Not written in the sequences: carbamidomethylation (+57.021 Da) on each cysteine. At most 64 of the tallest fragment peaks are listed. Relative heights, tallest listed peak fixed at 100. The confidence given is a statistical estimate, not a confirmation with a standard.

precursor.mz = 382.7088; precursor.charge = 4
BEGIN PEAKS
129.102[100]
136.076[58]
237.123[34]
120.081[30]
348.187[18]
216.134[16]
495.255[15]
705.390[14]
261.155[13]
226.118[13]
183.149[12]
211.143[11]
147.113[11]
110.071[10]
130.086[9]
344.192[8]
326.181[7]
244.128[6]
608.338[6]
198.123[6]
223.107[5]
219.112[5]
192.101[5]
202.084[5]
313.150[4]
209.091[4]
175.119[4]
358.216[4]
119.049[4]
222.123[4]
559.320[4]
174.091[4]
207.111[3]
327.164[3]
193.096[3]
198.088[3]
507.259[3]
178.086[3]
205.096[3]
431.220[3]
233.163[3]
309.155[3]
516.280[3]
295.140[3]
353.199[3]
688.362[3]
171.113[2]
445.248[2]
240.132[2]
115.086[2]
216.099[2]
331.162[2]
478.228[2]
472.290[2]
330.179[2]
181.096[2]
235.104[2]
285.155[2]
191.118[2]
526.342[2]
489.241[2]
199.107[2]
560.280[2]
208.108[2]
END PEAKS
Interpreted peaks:
147.113,y1 +K
261.155,y2 +N
348.187,y3 +S
495.255,y4 +F
608.338,y5 +L
705.390,y6 +P
353.199,y6^2+
129.102,y1-H2O
130.086,y1-NH3
244.128,y2-NH3
330.179,y3-H2O
331.162,y3-NH3
478.228,y4-NH3
688.362,y6-NH3
344.192,y6-H2O^2+
516.280,y9-NH3^2+
237.123,a2
183.149,internal-PL-CO
198.088,internal-QS-H2O
198.123,internal-SK-H2O
211.143,internal-PL
216.099,internal-QS
216.134,internal-SK
431.220,internal-SKQS
472.290,internal-KQSK
120.081,immonium F
136.076,immonium Y
Candidate: TYSKQSKPLFSNK [very strong]
Modified residues: none
Molecular formula: C69H110N18O21
Monoisotopic mass: 1526.8093 Da
Share of listed intensity explained: 75%
Bonds covered: 6 of 12
Observed mass: 1526.806 Da
Order taken from the database: T1-K7

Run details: Conditions of this sample: run type: standard. Frag. method: HCD. These are synthetic peptides, not a digest.